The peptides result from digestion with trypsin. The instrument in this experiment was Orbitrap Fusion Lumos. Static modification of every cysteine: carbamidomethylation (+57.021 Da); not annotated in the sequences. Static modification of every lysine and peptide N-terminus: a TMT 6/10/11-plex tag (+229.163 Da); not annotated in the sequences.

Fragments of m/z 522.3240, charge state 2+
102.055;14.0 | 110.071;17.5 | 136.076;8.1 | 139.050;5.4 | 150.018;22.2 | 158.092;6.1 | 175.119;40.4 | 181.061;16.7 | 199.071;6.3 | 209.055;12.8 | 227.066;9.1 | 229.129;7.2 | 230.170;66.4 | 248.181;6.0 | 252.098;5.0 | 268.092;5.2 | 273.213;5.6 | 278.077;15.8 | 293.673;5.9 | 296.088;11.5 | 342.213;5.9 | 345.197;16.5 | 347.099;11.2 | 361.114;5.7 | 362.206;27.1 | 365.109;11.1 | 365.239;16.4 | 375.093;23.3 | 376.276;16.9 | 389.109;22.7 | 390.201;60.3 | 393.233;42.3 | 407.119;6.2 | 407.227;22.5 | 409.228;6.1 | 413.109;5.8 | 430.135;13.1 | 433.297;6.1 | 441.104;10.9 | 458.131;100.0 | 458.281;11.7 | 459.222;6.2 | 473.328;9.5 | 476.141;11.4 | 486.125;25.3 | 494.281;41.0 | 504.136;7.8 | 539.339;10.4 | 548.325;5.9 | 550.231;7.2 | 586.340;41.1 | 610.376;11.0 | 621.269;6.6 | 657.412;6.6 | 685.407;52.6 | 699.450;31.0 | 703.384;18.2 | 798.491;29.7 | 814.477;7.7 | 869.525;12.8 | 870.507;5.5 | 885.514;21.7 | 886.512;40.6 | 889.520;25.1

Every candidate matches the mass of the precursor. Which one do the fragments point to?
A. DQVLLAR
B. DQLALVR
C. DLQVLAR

It's C: DLQVLAR.

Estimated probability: 95%
Labelled peaks:
y(1): 175.119
y(6): 699.450
b(1): 345.197
b(2): 458.281
b(3): 586.340
b(4): 685.407
b(5): 798.491
b(6): 869.525
y(1)-NH3: 158.092
y(2)-NH3: 229.129
y(3)-NH3: 342.213
a(4): 657.412
cleaved tag: 230.170